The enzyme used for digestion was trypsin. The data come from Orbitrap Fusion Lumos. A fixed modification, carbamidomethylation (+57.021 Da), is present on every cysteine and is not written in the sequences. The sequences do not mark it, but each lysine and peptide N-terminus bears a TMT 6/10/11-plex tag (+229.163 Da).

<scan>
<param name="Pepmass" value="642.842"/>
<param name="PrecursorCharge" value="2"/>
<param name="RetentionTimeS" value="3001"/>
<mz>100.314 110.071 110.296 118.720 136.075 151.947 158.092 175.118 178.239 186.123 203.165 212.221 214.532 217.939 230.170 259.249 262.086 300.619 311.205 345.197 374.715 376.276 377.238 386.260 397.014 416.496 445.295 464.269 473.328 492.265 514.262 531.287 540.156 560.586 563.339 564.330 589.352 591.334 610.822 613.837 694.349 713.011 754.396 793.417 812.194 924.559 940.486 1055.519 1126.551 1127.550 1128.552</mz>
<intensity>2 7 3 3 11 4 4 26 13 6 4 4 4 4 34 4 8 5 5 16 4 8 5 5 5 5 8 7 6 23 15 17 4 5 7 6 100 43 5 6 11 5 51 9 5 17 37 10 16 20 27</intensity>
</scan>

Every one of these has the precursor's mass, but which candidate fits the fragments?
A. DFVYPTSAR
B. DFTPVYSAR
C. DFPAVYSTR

Which one? A, DFVYPTSAR. Matched b and y fragment ions: 9 for A, 5 for B and 5 for C.

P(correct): 99%
Peaks accounted for:
mz,ion
136.075,imm Y
158.092,y(1)-17
175.118,y(1)
230.170,whole tag
345.197,b(1)
464.269,a(2)
492.265,b(2)
514.262,y(5)-17
531.287,y(5)
563.339,a(3)
591.334,b(3)
694.349,y(6)
754.396,b(4)
793.417,y(7)
940.486,y(8)